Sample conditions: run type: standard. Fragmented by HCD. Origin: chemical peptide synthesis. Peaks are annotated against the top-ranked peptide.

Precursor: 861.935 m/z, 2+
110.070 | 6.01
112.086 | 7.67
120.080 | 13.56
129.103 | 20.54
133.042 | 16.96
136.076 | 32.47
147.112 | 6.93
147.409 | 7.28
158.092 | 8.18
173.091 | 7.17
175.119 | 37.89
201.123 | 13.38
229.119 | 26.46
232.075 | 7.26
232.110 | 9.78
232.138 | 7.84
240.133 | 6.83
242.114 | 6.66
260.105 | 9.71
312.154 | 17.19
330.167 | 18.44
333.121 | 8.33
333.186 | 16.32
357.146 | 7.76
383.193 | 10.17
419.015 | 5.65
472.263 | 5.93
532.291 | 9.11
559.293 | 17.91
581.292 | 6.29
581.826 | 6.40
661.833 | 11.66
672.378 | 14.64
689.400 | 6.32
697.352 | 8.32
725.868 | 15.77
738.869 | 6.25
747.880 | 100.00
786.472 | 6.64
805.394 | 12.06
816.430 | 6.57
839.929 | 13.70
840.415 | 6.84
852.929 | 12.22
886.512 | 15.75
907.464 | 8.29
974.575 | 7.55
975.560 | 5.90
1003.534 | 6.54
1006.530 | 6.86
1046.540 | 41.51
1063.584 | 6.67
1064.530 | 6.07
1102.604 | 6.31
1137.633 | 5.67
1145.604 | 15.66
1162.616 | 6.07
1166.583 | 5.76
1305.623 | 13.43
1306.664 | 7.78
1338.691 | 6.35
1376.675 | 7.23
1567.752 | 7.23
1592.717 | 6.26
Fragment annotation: 747.880 -> y13++; 1046.540 -> y9-NH3; 175.119 -> y1; 229.119 -> b2; 330.167 -> b3; 559.293 -> y5-NH3; 312.154 -> b3-H2O; 133.042 -> imm. C(cam); 333.186 -> y3; 886.512 -> y8-NH3; 1145.604 -> y10-NH3; 672.378 -> y6-NH3; 1305.623 -> y11-NH3; 201.123 -> a2; 852.929 -> precursor-H2O++; 805.394 -> y14++; 661.833 -> y11++; 383.193 -> b4-H2O; 232.110 -> internal C(+57.02)V-CO; 260.105 -> internal C(+57.02)V; 532.291 -> y9++; 333.121 -> internal TAC(+57.02); 697.352 -> y12++; 158.092 -> y1-NH3; 232.138 -> y2; 112.086 -> imm. R-NH3; 232.075 -> internal AC(+57.02); 1376.675 -> y12-NH3; 173.091 -> internal TA; 1063.584 -> y9; 581.826 -> y10++; 689.400 -> y6; 738.869 -> y13-H2O++; 1162.616 -> y10; 472.263 -> y4-NH3
What it could be:
1. IDTAC(+57.02)VC(+57.02)TLLSRTGR [secure]
Theoretical neutral mass: 1721.8553 Da
Share of listed intensity explained: 68%
Bond coverage: 10 of 14
Neutral mass: 1721.855 Da
Order not shown by the fragments: C7-L9, L10-R12